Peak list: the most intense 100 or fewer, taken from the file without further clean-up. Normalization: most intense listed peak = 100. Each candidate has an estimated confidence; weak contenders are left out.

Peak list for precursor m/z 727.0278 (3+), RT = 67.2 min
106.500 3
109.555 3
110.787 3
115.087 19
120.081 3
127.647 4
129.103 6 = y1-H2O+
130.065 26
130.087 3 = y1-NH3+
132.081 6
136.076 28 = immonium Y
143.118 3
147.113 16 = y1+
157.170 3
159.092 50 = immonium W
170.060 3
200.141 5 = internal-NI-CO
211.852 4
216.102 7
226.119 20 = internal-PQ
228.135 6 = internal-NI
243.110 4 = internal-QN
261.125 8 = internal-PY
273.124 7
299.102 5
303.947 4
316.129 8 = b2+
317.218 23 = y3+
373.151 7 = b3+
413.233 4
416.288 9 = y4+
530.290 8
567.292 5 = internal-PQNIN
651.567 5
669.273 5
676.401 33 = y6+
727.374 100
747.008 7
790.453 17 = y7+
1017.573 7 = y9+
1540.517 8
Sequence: WEGWYTNPQNINPYVGLK, 90%
Modifications: none | Theoretical neutral mass: 2178.0534 Da | Precursor mass error: +3.7 ppm | Share of listed intensity explained: 52% | Bonds covered: 8 of 17 | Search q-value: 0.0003 | Source protein: Solute-binding protein family 5 domain-containing protein (HMPREF9195_01266, A0AA87NS15) | Observed mass: 2178.062 Da

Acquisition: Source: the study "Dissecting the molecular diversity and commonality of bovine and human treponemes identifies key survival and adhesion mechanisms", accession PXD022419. Recorded for this sample: material: cell pellet. Enzyme used for proteolysis: trypsin. The spectra were recorded on Q Exactive.